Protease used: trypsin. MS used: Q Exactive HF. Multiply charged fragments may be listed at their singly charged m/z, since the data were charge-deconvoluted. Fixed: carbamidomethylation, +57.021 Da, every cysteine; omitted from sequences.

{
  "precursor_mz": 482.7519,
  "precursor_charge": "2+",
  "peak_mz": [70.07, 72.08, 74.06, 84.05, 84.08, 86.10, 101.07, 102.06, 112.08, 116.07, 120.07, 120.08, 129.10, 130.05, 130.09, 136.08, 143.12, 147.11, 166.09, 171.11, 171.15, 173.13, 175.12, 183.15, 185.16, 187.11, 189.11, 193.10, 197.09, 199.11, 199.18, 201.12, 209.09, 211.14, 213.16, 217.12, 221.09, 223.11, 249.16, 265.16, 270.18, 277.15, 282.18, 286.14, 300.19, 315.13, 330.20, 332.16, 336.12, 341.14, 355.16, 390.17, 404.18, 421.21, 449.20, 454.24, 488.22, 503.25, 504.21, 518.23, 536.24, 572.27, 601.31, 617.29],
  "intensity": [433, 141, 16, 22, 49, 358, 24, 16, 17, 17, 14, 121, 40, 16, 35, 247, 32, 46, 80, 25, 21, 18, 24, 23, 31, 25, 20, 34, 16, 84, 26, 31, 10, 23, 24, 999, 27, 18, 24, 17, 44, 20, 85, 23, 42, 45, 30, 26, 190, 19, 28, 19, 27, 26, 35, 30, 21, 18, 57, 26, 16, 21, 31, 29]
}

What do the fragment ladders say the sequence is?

The precursor at m/z 482.7519, charge 2+, has a neutral mass of 963.489 Da.

y series, C-terminal residue first, counted from water plus a proton (19.018):
y1 120.07: +101.05 = T
y2 217.12: +97.05 = P
y3 330.20: +113.08 = L/I
Intact peptide (MH+) less the final y ion: 634.30 = a gap that this step does not resolve

Reading from the N-terminal end, the b series starts at a proton (1.007):
b2 221.09: +220.08 = a gap (could be G + Y, in either order)
b3 336.12: +115.03 = D
b4 449.20: +113.08 = L/I
b5 536.24: +87.04 = S

b 536.24 plus y 330.20 differs from the neutral mass plus two protons by 99.06 = V

Result: <gap 220.08>DLSVLPT, incomplete where a mass is shown. Each L may be isoleucine.

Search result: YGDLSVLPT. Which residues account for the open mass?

- YG: calculated 220.085, observed 220.08
Total: 963.491 Da calculated, 963.489 Da from the precursor.

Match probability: 0.99
Labelled peaks:
y1 120.07
y2 217.12
y3 330.20
b2 221.09
b3 336.12
b4 449.20
b5 536.24
y1-H2O 102.06
y2-H2O 199.11
b5-H2O 518.23
b6-H2O 617.29
a2 193.10
a4 421.21
internal-LS-CO 173.13
internal-LP-CO 183.15
internal-VL-CO 185.16
internal-SV 187.11
internal-LS 201.12
internal-LP 211.14
internal-VL 213.16
internal-LSV-H2O 282.18
internal-GDL 286.14
internal-LSV 300.19
immonium P 70.07
immonium V 72.08
immonium T 74.06
immonium L/I 86.10
immonium Y 136.08